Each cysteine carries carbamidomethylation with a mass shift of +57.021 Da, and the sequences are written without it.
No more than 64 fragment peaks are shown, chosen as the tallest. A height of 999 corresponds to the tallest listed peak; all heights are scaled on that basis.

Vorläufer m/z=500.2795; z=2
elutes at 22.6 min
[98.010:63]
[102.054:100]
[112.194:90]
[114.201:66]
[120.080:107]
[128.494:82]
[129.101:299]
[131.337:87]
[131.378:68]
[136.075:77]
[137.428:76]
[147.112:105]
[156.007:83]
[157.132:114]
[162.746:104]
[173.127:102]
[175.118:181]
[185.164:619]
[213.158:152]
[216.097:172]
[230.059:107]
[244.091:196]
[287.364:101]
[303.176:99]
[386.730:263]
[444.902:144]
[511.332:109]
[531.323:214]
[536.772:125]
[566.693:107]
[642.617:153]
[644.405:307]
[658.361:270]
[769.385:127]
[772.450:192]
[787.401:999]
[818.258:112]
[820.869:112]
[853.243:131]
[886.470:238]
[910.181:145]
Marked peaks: y1 at 175.118, y2 at 303.176, y5 at 658.361, y6 at 787.401, y7 at 886.470, b2 at 213.158, y6-18 at 769.385, a2 at 185.164, E immonium at 102.054
Match: IVENLQQR
Confidence: confident, 99%
Modifications: none
Chemical formula: C42H74N14O14
Monoisotopic mass: 998.5509 Da
Error: -6.4 ppm
Cleavages seen: 5 of 7
Protein match: ABC transporter related (Fjoh_3961, A5FCV0)
Residues: 79-86
Taxon: Flavobacterium johnsoniae
Stretches of unproven order: N4-Q6

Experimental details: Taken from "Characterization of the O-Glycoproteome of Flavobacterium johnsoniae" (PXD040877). Sample organism: Flavobacterium johnsoniae UW101. Experimental condition: strain: UW101; material: soluble fraction; extract: SDS-PAGE gel bands, trypsin digest. Protease used: trypsin. Source instrument: Orbitrap Fusion Lumos.